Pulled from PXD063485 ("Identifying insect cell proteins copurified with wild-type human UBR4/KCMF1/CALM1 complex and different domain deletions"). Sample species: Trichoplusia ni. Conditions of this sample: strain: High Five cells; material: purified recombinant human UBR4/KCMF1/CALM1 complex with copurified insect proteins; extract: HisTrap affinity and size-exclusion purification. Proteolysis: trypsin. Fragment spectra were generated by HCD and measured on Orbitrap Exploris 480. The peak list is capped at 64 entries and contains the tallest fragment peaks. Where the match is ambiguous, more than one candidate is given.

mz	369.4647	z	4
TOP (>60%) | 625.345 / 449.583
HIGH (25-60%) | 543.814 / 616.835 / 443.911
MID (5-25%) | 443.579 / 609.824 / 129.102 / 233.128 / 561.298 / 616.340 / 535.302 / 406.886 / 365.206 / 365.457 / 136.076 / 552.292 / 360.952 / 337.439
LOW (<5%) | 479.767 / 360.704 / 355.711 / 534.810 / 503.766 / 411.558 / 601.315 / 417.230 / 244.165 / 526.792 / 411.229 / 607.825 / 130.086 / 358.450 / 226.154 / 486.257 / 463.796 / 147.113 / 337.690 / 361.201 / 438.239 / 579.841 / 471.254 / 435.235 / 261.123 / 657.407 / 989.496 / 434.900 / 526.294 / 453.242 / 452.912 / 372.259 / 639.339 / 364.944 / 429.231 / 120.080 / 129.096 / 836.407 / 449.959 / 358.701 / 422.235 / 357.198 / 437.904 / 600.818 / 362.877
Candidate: KPYC[+57.0215]LRERKPK (firm)
Mods: carbamidomethylation on C4; Molecular formula: C65H111N21O16S; Precursor mass error: +4.0 ppm; Intensity explained: 78%; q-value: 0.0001; Species: Trichoplusia ni; Residues the ladder does not order: L5-R6, E7-R8
Matched peaks: 147.11 = y1 | 244.17 = y2 | 372.26 = y3 | 657.41 = y5 | 463.80 = y7++ | 543.81 = y8++ | 362.88 = y8+++ | 625.35 = y9++ | 417.23 = y9+++ | 449.58 = y10+++ | 337.44 = y10++++ | 226.15 = b2 | 552.29 = b8++ | 616.34 = b9++ | 411.23 = b9+++ | 443.58 = b10+++ | 129.10 = y1-H2O | 130.09 = y1-NH3 | 534.81 = y8-H2O++ | 535.30 = y8-NH3++ | 616.84 = y9-NH3++ | 607.83 = b9-NH3++ | 365.21 = precursor-NH3++++ | 233.13 = int(PY-CO) | 261.12 = int(PY) | 136.08 = imm(Y) | 337.69 = y10++++ M+1 | 365.46 = precursor-NH3++++ M+1 | 443.91 = b10+++ M+1